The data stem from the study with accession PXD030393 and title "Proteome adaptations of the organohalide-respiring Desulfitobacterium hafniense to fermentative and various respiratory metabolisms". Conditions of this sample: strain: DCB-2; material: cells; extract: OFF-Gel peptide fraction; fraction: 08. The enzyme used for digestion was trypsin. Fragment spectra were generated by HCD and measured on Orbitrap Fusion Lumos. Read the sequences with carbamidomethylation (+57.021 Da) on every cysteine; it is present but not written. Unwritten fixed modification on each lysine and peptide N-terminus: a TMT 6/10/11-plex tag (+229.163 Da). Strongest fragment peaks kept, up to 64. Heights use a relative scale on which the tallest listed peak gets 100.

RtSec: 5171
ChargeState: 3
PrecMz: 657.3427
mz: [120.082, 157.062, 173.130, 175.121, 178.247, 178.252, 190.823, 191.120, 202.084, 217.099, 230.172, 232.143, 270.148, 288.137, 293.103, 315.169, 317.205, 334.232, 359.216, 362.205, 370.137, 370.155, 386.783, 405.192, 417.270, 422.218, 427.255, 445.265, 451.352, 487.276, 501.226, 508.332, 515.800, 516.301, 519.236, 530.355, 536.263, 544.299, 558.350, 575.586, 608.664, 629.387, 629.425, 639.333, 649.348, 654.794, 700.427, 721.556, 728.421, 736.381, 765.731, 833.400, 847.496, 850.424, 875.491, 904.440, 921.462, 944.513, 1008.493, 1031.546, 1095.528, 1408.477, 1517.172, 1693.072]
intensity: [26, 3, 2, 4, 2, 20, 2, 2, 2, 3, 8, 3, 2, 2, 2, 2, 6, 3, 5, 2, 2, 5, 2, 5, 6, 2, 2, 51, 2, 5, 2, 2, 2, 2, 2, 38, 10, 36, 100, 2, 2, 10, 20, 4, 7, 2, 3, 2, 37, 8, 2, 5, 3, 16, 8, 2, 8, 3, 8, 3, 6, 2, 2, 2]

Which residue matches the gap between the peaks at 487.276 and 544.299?
The residue matching the gap of 57.023 is glycine (G), residue mass 57.021.

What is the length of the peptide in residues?
It has 16 residues.

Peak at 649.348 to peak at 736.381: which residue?
The spacing comes out at 87.033. That corresponds to serine (S), residue mass 87.032.

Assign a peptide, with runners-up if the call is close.
EQGIAFSSANSINW(+3.99)GR - 90%

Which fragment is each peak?
y1 175.12; y2 232.14; y3 422.22; y4 536.26; y5 649.35; y6 736.38; y7 850.42; y8 921.46; y9 1008.49; y10 1095.53; b1 359.22; b2 487.28; b3 544.30; b5 728.42; b6 875.49; y3-NH3 405.19; y4-NH3 519.24; y7-NH3 833.40; y8-NH3 904.44; b7-H2O 944.51; b8-H2O 1031.55; a3 516.30; a5 700.43; a6 847.50; internal NSI 315.17; imm F 120.08; intact tag 230.17

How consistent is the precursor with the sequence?
Referenced to the computed m/z of 657.3358, the error is +10.5 ppm.